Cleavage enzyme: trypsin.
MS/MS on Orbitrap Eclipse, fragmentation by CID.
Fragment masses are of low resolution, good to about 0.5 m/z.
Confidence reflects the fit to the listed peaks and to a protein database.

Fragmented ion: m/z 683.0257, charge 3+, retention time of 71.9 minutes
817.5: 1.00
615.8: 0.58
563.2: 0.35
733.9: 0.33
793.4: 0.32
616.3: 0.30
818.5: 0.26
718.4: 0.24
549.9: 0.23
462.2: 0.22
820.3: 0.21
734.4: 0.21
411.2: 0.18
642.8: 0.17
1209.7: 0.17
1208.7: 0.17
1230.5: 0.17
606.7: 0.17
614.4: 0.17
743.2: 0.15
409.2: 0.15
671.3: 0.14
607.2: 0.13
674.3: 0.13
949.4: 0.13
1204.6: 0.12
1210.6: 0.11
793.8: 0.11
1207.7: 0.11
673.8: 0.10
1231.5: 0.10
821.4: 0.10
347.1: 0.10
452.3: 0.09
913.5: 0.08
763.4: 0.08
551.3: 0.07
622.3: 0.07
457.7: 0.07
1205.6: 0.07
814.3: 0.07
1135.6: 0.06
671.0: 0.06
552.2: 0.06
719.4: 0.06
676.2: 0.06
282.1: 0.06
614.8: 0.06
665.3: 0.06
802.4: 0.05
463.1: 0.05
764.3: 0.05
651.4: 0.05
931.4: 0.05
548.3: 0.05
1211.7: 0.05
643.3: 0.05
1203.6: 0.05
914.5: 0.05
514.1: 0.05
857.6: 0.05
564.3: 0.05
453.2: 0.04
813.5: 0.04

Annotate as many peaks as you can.
m/z 347.1: y3
m/z 462.2: y4
m/z 563.2: y5
m/z 282.1: y5++
m/z 676.2: y6
m/z 763.4: y7
m/z 820.3: y8
m/z 411.2: y8++
m/z 949.4: y9
m/z 1230.5: y12
m/z 615.8: y12++
m/z 665.3: y13++
m/z 718.4: b4
m/z 817.5: b5
m/z 409.2: b5++
m/z 549.9: b8++
m/z 614.4: b9++
m/z 642.8: b10++
m/z 743.2: b12++
m/z 793.4: b13++
m/z 802.4: y8-H2O
m/z 931.4: y9-H2O
m/z 606.7: y12-H2O++
m/z 1209.7: b9-H2O
m/z 733.9: b12-H2O++
m/z 463.1: y4 isotope
m/z 564.3: y5 isotope
m/z 719.4: b4 isotope
m/z 818.5: b5 isotope
m/z 821.4: y8 isotope
m/z 1210.6: b9-H2O isotope
m/z 1231.5: y12 isotope

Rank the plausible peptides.
[TMTpro]-ADLNVPLAEGSITDDGR
Certainty: 99%

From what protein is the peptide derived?
Phosphoglycerate kinase (pgk, A0A291Q5S5), residues 21 to 37.